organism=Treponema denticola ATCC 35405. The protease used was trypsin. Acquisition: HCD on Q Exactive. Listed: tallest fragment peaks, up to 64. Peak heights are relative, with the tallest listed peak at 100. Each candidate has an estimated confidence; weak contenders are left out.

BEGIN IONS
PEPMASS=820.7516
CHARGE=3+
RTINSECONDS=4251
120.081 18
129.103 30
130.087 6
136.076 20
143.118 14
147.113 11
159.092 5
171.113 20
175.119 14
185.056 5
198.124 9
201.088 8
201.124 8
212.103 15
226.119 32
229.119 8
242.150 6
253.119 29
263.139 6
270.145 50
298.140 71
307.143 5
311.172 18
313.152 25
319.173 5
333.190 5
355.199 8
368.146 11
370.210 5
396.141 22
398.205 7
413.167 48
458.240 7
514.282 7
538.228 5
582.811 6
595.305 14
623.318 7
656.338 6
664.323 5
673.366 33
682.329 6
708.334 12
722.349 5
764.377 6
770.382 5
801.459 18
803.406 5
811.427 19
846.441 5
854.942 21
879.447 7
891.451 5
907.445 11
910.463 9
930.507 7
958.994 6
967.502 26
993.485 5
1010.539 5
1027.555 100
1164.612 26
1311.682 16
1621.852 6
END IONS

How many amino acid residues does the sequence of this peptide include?
23 amino acid residues.

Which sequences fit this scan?
ANLDLPQSPNVFHPEKPSAVGSR
Confidence: good, 90%

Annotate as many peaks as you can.
mz,ion
1027.555,y10
673.366,y7
967.502,y18^2
1164.612,y11
313.152,internal PQS
854.942,y16^2
811.427,y15^2
120.081,imm(F)
801.459,y8
311.172,internal PNV
1311.682,y12
175.119,y1
910.463,y17-NH3^2
355.199,internal PEK
514.282,y10^2
458.240,internal PNVF
623.318,internal PQSPNV
398.205,internal SPNV
930.507,y9
656.338,y12^2
1621.852,y15
582.811,y11^2
958.994,y18-NH3^2
319.173,y3
1010.539,y10-NH3